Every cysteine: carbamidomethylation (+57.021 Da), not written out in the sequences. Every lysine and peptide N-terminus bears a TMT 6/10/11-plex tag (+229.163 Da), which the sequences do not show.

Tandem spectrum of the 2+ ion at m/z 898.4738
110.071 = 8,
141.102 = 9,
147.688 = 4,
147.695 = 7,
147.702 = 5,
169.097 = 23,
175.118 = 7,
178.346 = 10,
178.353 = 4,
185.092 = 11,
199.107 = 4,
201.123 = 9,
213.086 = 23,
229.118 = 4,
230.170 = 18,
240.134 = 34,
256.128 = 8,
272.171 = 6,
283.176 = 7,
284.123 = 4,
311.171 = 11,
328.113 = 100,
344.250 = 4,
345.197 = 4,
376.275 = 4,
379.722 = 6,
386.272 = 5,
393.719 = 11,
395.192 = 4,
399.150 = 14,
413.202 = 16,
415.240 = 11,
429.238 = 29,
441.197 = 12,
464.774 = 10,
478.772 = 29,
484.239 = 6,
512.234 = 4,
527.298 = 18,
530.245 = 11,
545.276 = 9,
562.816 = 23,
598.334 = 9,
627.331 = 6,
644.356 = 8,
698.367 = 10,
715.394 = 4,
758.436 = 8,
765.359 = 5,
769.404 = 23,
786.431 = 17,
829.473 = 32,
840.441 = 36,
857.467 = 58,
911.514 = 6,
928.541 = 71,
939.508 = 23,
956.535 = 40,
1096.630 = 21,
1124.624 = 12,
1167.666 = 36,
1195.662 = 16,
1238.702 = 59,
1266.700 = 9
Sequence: REEAAAVPAAAPDDLA
Match confidence: firm, 99%
Modified residues: only the fixed ones
Chemical formula: C74[13C]4H127N20[15N]O27
Theoretical neutral mass: 1794.9315 Da
Cleavages seen: 10 of 15
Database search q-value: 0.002
Protein's organism: Homo sapiens
Peptide ends: one end was not made by the enzyme
Residues whose order the peaks leave open: P12-A16
Peak labels:
328.113  internal-PDD
928.541  a7
1238.702  a11
857.467  b6
956.535  b7
1167.666  a10
840.441  b6-NH3
240.134  internal-PAA
829.473  a6
939.508  b7-NH3
769.404  b5-NH3
562.816  b9++
1096.630  a9
230.170  cleaved tag
527.298  b8++
786.431  b5
1195.662  b10
399.150  internal-APDD
441.197  internal-PDDL
1124.624  b9
311.171  internal-PAAA
530.245  y5
698.367  b4-NH3
1266.700  b11
598.334  b10++
644.356  b3
758.436  a5
627.331  b3-NH3
386.272  b1
512.234  y5-H2O
715.394  b4
284.123  internal-APD

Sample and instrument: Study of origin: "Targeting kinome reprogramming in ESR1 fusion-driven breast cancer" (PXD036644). Species listed for the study: Homo sapiens and Mus musculus. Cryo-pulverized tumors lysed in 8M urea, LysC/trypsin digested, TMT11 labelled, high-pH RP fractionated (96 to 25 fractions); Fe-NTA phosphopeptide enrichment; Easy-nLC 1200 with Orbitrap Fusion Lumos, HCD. The peptides come from proteins digested with trypsin. Fragment ions were generated by HCD.